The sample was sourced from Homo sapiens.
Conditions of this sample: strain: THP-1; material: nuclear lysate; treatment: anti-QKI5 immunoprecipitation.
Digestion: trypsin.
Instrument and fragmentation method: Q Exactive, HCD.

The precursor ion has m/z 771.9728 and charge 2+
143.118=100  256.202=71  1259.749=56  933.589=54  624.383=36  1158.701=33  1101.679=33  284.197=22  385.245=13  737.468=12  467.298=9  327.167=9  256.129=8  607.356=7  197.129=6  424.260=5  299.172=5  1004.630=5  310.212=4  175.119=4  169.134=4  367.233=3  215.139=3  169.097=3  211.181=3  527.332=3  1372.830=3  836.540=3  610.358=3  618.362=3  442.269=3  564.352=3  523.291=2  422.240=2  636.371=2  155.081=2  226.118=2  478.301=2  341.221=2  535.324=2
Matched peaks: {"y1": 175.119, "y5": 527.332, "y6": 624.383, "y7": 737.468, "y8": 836.540, "y9": 933.589, "y9²⁺": 467.298, "y10": 1004.630, "y11": 1101.679, "y12": 1158.701, "y13": 1259.749, "y14": 1372.830, "b2": 284.197, "b3": 385.245, "b4": 442.269, "b6": 610.358, "y6-NH3": 607.356, "b3-H2O": 367.233, "b4-H2O": 424.260, "a1": 143.118, "a2": 256.202, "int. GP": 155.081, "int. PA": 169.097, "int. PV-CO": 169.134, "int. PV": 197.129, "int. IT": 215.139, "int. GPA": 226.118, "int. TGP": 256.129, "int. PVL": 310.212, "int. TGPA": 327.167, "int. PAPVL": 478.301}
Leading candidate: [+57.0215]-IITGPAPVLPPAALR
Match probability: 0.85
Modifications: carbamidomethylation on the N-terminus; Monoisotopic mass: 1541.9293 Da; Error: +1.1 ppm; Backbone bonds with an ion: 11 of 14; Protein: KH domain-containing RNA-binding protein QKI (QKI, Q96PU8); Neutral mass: 1541.931 Da; Stretches of unproven order: P11-L14